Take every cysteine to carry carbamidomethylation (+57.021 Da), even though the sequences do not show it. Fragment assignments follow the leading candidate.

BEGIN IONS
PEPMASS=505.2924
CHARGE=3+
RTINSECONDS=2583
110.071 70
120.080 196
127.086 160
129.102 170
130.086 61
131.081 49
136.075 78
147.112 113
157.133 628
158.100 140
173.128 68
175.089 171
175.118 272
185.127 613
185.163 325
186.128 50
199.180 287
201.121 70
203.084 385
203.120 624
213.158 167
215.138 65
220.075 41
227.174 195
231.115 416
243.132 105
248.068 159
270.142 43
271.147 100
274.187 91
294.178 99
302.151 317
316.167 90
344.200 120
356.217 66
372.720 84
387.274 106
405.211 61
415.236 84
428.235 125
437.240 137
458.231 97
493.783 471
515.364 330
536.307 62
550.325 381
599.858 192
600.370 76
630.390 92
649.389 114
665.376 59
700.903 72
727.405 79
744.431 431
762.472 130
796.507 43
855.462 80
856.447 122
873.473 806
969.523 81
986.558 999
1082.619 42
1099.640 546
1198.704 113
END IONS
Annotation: {"y1+": 175.118, "y2+": 274.187, "y3+": 387.274, "y4+": 515.364, "y5+": 630.390, "y6+": 744.431, "y6++": 372.720, "y7+": 873.473, "y7++": 437.240, "y8+": 986.558, "y8++": 493.783, "y9+": 1099.640, "y9++": 550.325, "y10+": 1198.704, "y10++": 599.858, "y11++": 665.376, "y12++": 700.903, "b2+": 185.127, "b3+": 316.167, "b4+": 415.236, "y6-NH3+": 727.405, "y7-H2O+": 855.462, "y7-NH3+": 856.447, "y7-H2O++": 428.235, "y8-NH3+": 969.523, "y9-NH3+": 1082.619, "a2+": 157.133, "int(AM-CO)": 175.089, "int(VI-CO)": 185.163, "int(IL-CO)": 199.180, "int(AM)": 203.084, "int(MV-CO)": 203.120, "int(VI)": 213.158, "int(LE-CO)": 215.138, "int(IL)": 227.174, "int(MV)": 231.115, "int(LE)": 243.132, "int(AMV)": 302.151, "int(MVI)": 344.200, "int(ILE)": 356.217}
Leading candidate: IAMVILENDKLVR (confidence 0.99)
Elemental formula: C67H120N18O19S
Precursor error: -9.5 ppm
Bonds covered: 12 of 12
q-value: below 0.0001
Observed mass: 1512.855 Da

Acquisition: Digestion was done with trypsin. Spectra from Orbitrap Exploris 480, fragmentation method HCD.